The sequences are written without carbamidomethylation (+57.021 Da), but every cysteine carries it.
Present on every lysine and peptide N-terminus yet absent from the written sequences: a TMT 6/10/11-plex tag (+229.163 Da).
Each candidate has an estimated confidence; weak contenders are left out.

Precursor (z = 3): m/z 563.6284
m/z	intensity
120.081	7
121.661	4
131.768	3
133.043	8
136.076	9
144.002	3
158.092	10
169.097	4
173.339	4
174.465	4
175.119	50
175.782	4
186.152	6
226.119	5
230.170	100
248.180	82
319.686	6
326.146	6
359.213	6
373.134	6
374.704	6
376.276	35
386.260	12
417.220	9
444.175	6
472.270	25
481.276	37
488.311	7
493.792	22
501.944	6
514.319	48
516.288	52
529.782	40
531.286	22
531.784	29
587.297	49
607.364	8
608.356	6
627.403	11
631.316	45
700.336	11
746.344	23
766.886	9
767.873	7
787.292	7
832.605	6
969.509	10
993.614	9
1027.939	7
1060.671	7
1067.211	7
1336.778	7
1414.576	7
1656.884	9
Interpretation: VGQICRN[+0.9840]DVGGQR [confident]
Matched intensity: 52%
Source protein: Semaphorin-3B (SEMA3B, Q13214)
Location: 265-277
Organism: Homo sapiens
Neutral mass: 1687.863 Da
Order not shown by the fragments: V1-G2, C5-R6, G10-Q12
Peak assignments: {"Imm-C(cam)": 133.043, "y1-NH3+": 158.092, "y1+": 175.119, "whole tag": 230.170, "b2+": 386.260, "y4+": 417.220, "b6++": 472.270, "b3+": 514.319, "y5+": 516.288, "b7++": 529.782, "b8++": 587.297, "b4+": 627.403, "y6+": 631.316, "y7+": 746.344}

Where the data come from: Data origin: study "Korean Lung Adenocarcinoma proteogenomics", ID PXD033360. The sample under study is from Homo sapiens. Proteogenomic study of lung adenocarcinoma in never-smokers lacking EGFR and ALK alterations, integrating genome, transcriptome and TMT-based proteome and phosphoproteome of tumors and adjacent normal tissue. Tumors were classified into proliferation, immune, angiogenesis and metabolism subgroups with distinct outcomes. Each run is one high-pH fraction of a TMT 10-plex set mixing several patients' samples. Sample conditions: material: lung tissue; clinical group: never-smoker lung adenocarcinoma without EGFR or ALK alteration; extract: tryptic peptides, high-pH reversed-phase fraction, global proteome; fraction: 9. Proteins were digested with trypsin. MS instrument: Q Exactive | fragmentation: HCD.